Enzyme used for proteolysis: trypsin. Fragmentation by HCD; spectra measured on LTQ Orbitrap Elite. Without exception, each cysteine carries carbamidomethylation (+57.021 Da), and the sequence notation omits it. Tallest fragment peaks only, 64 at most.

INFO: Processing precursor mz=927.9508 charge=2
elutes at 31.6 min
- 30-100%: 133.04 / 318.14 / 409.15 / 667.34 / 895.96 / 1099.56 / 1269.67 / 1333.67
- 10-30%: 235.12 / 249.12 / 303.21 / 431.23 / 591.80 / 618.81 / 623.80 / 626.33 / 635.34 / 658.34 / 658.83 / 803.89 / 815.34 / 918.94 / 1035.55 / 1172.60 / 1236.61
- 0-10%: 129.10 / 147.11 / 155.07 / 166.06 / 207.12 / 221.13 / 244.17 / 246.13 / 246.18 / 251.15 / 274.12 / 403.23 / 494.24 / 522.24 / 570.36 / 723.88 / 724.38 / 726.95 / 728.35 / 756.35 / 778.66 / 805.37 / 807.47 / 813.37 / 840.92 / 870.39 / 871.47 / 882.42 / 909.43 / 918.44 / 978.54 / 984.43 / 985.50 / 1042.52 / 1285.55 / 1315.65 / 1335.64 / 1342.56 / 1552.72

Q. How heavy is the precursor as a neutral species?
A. Result 1853.887 Da; calc: (m/z − 1.00728) × 2.

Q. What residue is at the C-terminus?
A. Lysine, written K.

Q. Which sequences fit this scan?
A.
* TFCIPHGGGGPGM(+15.99)GPIGVK [98%]

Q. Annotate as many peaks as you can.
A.
- 147.11: y1 +K
- 246.18: y2 +V
- 303.21: y3 +G
- 570.36: y6 +GPI
- 871.47: y9 +PGM(+15.99)
- 985.50: y11 +GG
- 1042.52: y12 +G
- 1099.56: y13 +G
- 1236.61: y14 +H
- 618.81: y14(2+)
- 1333.67: y15 +P
- 667.34: y15(2+)
- 723.88: y16(2+) +I
- 803.89: y17(2+) +C
- 249.12: b2 +TF
- 409.15: b3 +C
- 522.24: b4 +I
- 756.35: b6 +PH
- 813.37: b7 +G
- 870.39: b8 +G
- 984.43: b10 +GG
- 1285.55: b13 +PGM(+15.99)
- 1342.56: b14 +G
- 1552.72: b16 +PI
- 805.37: b17(2+) +G
- 129.10: y1-H2O
- 807.47: y9-CH4SO
- 978.54: y12-CH4SO
- 1035.55: y13-CH4SO
- 1269.67: y15-CH4SO
- 635.34: y15-CH4SO(2+)
- 658.83: y15-NH3(2+)
- 221.13: a2
- 494.24: a4
- 728.35: a6
- 895.96: prec-CH4SO(2+)
- 918.94: prec-H2O(2+)
- 207.12: int PH-CO
- 235.12: int PH
- 246.13: int CI-CO
- 274.12: int CI
- 133.04: Imm-C(cam)
- 724.38: y16(2+)+i

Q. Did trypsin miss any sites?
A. It has none.

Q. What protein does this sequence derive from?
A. Glycine dehydrogenase (decarboxylating), mitochondrial (GLDC, P23378), residues 755 to 773.